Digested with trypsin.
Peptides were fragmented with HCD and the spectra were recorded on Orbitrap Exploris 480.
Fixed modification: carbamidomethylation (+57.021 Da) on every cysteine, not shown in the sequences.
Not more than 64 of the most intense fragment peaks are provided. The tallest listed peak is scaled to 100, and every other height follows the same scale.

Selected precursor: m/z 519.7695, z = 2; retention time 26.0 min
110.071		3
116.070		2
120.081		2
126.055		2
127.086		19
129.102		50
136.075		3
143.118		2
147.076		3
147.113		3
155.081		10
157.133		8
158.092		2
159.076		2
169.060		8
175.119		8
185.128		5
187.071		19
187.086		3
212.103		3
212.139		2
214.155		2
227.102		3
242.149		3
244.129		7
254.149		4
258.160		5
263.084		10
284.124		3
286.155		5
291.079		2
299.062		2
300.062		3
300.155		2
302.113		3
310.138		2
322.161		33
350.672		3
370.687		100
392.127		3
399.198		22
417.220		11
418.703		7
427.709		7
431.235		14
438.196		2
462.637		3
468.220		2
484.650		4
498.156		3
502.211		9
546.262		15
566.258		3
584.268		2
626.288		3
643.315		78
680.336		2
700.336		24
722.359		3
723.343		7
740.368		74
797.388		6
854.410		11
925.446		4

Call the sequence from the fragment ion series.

A neutral mass of 1037.524 Da follows from the precursor at m/z 519.7695 with charge 2+.

Reading from the C-terminal end, the y series starts at water plus a proton (19.018):
y1 175.119: +156.101 = R
y? 417.220: +242.101 = a gap, perhaps N + Q
y? 546.262: +129.042 = E
y? 643.315: +97.053 = P
y? 700.336: +57.021 = G
y? 797.388: +97.052 = P
y? 854.410: +57.022 = G
y? 925.446: +71.036 = A
MH+ - last y ion: 113.09 = L/I

In the b series, reading runs from the N-terminus and begins at a proton (1.007):
b2 185.128: +184.121 = a gap, perhaps A + L/I
b3 242.149: +57.021 = G

Sequence with mass gaps: LAGPGPE<242.101>R. L = Leu or Ile.

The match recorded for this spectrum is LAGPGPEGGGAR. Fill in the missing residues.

242.101 Da is GGGA, whose residues add up to 242.102.
Whole peptide: calculated 1037.525 Da, measured 1037.524.

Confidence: confident, 99%
Peak annotations: y1 175.119, y5 417.220, y6 546.262, y7 643.315, y7^2 322.161, y8 700.336, y8^2 350.672, y9 797.388, y9^2 399.198, y10 854.410, y10^2 427.709, y11 925.446, b2 185.128, b3 242.149, y1-NH3 158.092, y7-NH3 626.288, y10-H2O^2 418.703, a2 157.133, a3 214.155, internal GPG 212.103, internal GPE 284.124, internal PGPEG 438.196